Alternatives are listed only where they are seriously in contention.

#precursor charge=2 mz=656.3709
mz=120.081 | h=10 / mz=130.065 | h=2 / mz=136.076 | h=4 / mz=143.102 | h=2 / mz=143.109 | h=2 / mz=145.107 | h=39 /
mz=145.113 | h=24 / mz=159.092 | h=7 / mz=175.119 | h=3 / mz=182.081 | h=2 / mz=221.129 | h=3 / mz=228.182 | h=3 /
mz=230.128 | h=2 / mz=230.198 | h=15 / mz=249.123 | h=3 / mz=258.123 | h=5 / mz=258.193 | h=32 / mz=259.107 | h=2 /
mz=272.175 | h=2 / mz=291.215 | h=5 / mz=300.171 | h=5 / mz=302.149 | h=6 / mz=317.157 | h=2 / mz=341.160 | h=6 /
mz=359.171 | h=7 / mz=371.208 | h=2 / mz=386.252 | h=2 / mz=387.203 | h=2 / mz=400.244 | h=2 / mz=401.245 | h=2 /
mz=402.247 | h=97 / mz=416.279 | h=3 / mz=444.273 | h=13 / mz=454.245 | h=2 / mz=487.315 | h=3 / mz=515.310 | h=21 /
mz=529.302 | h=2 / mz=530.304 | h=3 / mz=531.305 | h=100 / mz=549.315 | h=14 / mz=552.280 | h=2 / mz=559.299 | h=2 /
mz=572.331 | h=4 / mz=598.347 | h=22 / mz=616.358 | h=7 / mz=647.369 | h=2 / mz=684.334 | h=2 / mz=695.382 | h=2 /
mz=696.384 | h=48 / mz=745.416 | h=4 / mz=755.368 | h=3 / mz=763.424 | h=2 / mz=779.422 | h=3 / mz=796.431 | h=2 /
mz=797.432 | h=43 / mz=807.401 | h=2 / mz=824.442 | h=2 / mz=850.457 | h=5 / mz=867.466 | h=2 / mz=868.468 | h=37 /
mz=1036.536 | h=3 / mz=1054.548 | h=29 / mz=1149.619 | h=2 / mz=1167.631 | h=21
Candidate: [iTRAQ4plex]-LWATFFE[Dehydrated]K[iTRAQ4plex]
Reliability: fairly high
Modified residues: an iTRAQ 4-plex tag on the N-terminus, dehydration on E7 and an iTRAQ 4-plex tag on K8
Chemical formula: C61[13C]6H94N12[15N]2O13
Precursor mass error: +0.4 ppm
Backbone bonds with an ion: 7 of 7
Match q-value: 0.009
Protein: Aldo-keto reductase family 1 member B7 (Akr1b7, P21300)
Residues: 79-86
Species: Mus musculus
Labelled peaks: imm F (120.081) | imm W (159.092) | internal TF-CO (221.129) | internal WA-CO (230.128) | a1 (230.198) | internal TF (249.123) | internal WA (258.123) | b1 (258.193) | internal FE[Dehydrated] (259.107) | y1 (291.215) | internal WAT-H2O (341.160) | internal WAT (359.171) | y2 (402.247) | a2 (416.279) | b2 (444.273) | a3 (487.315) | b3 (515.310) | y3-H2O (531.305) | y3 (549.315) | b4-H2O (598.347) | b4 (616.358) | p-H2O++ (647.369) | y4 (696.384) | b5-H2O (745.416) | b5 (763.424) | y5-H2O (779.422) | y5 (797.432) | y6-H2O (850.457) | y6 (868.468) | y7-H2O (1036.536) | y7 (1054.548)

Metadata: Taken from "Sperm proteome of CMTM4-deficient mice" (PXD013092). Material from Mus musculus was analysed. The protease here was trypsin. Tandem mass spectra were obtained on Q Exactive.